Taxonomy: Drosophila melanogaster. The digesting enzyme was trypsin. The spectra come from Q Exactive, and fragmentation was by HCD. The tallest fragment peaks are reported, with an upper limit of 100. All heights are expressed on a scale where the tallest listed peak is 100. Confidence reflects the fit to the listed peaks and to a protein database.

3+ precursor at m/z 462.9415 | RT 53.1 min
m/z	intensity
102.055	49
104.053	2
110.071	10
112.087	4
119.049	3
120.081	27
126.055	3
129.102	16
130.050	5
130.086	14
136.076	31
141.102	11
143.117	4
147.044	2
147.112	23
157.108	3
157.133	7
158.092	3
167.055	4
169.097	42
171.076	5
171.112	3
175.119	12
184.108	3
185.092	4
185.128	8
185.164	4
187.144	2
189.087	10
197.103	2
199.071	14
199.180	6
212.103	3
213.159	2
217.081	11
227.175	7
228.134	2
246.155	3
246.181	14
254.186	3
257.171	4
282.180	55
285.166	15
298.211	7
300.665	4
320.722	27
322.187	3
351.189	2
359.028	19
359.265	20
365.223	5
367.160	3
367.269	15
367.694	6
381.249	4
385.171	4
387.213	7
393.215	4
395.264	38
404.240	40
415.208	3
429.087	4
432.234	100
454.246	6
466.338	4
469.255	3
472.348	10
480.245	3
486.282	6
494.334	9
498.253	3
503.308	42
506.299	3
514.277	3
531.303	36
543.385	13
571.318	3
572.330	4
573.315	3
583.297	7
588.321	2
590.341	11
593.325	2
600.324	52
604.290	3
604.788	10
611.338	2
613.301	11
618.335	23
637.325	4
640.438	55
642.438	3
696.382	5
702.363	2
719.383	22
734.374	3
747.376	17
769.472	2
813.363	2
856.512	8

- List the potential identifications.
  1) RGAFVSEPAILVK, very high

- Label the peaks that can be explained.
  432.234  b(4)+
640.438  y(6)+
282.180  internal PAI
600.324  b(6)-H2O+
102.055  immonium E
169.097  internal PA
503.308  a(5)+
404.240  a(4)+
395.264  internal PAIL
531.303  b(5)+
120.081  immonium F
320.722  y(6)++
147.112  y(1)+
618.335  b(6)+
719.383  a(7)+
359.265  y(3)+
747.376  b(7)+
129.102  y(1)-H2O+
285.166  b(3)+
130.086  y(1)-NH3+
199.071  internal SE-H2O
246.181  y(2)+
543.385  y(5)+
141.102  internal PA-CO
590.341  a(6)+
217.081  internal SE
472.348  y(4)+
189.087  internal SE-CO
494.334  internal PAILV
185.128  internal AI
856.512  y(8)+
298.211  internal AIL
227.175  internal IL
157.133  internal AI-CO
199.180  internal IL-CO
257.171  a(3)+
185.164  internal LV-CO
385.171  internal SEPA
112.087  immonium R-NH3
300.665  b(6)-H2O++
571.318  b(11)++
415.208  b(4)-NH3+
514.277  b(5)-NH3+
213.159  internal LV
197.103  b(2)-NH3+

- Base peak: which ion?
  m/z: 432.234 | Ion: b(4)+ | Description: the first 4 residues (RGAF), charge 1+